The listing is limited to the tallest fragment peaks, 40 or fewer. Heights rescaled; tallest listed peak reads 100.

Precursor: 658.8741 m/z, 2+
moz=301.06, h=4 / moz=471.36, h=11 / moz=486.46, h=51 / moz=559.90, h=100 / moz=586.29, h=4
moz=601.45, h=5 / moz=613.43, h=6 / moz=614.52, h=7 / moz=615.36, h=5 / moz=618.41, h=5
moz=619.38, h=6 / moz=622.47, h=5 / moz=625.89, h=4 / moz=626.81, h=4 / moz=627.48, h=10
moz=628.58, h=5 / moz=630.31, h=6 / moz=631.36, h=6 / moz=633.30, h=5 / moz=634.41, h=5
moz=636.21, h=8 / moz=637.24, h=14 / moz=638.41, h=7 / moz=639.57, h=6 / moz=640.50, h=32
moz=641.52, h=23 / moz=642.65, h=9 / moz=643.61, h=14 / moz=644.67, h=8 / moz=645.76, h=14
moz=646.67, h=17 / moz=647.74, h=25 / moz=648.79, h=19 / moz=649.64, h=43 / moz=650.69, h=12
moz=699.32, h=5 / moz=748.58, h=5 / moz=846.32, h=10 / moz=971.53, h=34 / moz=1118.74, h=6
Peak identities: {"y4+": 471.36, "y8++": 486.46, "y9++": 559.90, "y5-NH3+": 601.45, "y5+": 618.41, "precursor-H2O++": 649.64, "b6+": 699.32, "b7+": 846.32, "y8+": 971.53, "y9+": 1118.74}
Peptide: VVFPQQFPVQK - 90%
Elemental formula: C64H97N15O15
Error: +3.6 ppm
Matched intensity: 48%
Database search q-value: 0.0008
Protein match: G-protein coupled receptor 133 (A0A8W8NH01)
Organism: Magallana gigas
Observed mass: 1315.734 Da

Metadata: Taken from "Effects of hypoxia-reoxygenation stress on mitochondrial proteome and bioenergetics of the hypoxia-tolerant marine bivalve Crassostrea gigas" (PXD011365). In terms of species, the sample is from Magallana gigas. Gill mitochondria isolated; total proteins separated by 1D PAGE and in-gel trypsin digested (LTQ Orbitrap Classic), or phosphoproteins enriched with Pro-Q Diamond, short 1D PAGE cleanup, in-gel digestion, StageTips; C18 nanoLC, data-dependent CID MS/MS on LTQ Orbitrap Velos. Experimental condition: material: gill mitochondria. Digestion was done with trypsin. Fragmented by CID. Fragment masses are of low resolution, good to about 0.5 m/z.